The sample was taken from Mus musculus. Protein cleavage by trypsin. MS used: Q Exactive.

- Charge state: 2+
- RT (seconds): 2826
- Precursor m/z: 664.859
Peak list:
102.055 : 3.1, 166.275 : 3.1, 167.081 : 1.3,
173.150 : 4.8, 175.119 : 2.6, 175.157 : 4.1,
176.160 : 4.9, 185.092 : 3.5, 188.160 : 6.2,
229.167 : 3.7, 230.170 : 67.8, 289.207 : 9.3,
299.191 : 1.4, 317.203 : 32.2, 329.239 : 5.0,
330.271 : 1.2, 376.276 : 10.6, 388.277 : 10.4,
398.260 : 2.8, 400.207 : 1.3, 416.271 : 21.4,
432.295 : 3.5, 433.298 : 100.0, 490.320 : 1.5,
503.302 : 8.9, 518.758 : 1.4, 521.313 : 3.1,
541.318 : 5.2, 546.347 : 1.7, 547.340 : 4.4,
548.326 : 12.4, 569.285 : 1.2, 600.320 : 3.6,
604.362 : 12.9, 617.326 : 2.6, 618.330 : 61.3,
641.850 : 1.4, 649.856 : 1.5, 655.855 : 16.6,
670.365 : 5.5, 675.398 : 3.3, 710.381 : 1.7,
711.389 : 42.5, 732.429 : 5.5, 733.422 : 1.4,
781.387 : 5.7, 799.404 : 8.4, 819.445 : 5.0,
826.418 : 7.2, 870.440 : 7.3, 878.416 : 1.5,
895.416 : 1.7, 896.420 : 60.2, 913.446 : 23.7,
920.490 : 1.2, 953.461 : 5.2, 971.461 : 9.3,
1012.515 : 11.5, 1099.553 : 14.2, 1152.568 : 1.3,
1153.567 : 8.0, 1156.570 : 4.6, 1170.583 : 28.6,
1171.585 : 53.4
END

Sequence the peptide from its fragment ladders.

Precursor m/z 664.859, charge 2+, neutral mass 1327.703 Da.

For the y series, read from the C-terminus and start from water plus a proton (19.018):
y1 376.276: +357.258 = K(+229.16)
y2 433.298: +57.022 = G
y3 548.326: +115.028 = D
y4 711.389: +163.063 = Y
y5 826.418: +115.029 = D
y6 913.446: +87.028 = S
y7 1012.515: +99.069 = V
The gap from the last y ion to the whole peptide (MH+) is 316.20, which corresponds to S with the terminal +229.16

b ladder, read from the N-terminal end, beginning with a proton (1.007):
b1 317.203: +316.196 = S with the terminal +229.16
b2 416.271: +99.068 = V
b3 503.302: +87.031 = S
b4 618.330: +115.028 = D
b5 781.387: +163.057 = Y
b6 896.420: +115.033 = D
(MH+ - H2O) less the final b ion: 414.28 = a gap (could be G + K(+229.16), in either order)

Match = (+229.16)-SVSDYDGK(+229.16), mass (calc.) = 1327.703 Da.

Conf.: very strong
Peak identities:
376.276 y1
433.298 y2
548.326 y3
711.389 y4
826.418 y5
913.446 y6
1012.515 y7
317.203 b1
416.271 b2
503.302 b3
618.330 b4
781.387 b5
896.420 b6
398.260 b2-H2O
600.320 b4-H2O
878.416 b6-H2O
289.207 a1
388.277 a2
655.855 parent-H2O++
230.170 cleaved tag